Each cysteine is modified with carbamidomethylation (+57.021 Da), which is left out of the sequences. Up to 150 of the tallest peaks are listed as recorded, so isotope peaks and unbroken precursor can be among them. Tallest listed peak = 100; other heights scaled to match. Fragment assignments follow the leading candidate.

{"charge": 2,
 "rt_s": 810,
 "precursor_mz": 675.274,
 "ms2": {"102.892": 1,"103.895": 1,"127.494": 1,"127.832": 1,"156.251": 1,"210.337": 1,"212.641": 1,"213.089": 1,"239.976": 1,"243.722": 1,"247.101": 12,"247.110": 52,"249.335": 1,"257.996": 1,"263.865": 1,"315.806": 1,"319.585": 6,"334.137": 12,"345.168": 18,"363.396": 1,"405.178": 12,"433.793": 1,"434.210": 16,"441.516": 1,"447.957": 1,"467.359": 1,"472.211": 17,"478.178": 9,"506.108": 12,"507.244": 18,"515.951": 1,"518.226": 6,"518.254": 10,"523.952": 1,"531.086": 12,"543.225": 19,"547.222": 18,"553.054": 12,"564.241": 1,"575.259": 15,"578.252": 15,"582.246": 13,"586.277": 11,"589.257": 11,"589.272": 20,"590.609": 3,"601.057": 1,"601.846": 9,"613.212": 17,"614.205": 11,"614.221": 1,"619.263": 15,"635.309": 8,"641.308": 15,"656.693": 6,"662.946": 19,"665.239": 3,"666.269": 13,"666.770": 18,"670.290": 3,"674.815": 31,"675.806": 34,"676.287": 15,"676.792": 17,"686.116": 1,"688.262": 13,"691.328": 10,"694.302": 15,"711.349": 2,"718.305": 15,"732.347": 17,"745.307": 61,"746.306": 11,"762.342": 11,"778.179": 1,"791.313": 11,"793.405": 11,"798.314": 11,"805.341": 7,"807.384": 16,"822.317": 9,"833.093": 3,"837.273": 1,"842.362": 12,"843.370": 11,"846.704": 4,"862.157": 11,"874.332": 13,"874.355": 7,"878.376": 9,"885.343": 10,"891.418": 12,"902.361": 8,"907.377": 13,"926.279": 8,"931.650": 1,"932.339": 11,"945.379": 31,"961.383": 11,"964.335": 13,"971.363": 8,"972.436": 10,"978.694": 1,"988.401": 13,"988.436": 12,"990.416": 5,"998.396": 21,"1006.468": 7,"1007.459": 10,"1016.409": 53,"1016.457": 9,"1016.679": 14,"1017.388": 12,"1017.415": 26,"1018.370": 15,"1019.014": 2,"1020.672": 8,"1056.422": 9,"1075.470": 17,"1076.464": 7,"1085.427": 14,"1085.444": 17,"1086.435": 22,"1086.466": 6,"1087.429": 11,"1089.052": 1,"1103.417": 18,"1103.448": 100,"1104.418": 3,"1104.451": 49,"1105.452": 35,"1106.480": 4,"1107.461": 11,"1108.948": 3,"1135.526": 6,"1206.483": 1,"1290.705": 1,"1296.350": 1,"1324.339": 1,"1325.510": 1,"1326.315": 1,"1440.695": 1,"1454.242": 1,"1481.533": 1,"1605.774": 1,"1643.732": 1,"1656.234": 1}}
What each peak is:
247.11,y2
334.14,y3
405.18,y4
543.23,b11-H2O++
666.27,precursor-H2O++
666.77,precursor-NH3++
745.31,b7
746.31,b7 isotope
791.31,y8
874.33,b8
902.36,y9-H2O
945.38,b9
998.40,b10-H2O
1016.41,b10
1017.39,y10-H2O
1085.44,b11-H2O
1086.44,b11-NH3
1087.43,b11-NH3 isotope
1103.45,b11
1104.45,b11 isotope
1105.45,b11 2nd isotope
Possible sequences:
1. GKEDEGEEAASPM (99%)
Molecular formula: C53H84N14O25S | Monoisotopic mass: 1348.5453 Da | Explained intensity: 36% | Bond coverage: 6 of 12 | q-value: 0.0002 | From protein: Cytoplasmic dynein 1 heavy chain 1 (DYNC1H1, Q14204) | Position in protein: 2400-2412 | Observed mass: 1348.533 Da | Cleavage: one end was not made by the enzyme

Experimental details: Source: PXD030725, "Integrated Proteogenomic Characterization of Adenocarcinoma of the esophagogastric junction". This one is from Homo sapiens. Experimental condition: material: esophagogastric junction tissue. The peptides come from proteins digested with trypsin. Instrument: autoflex.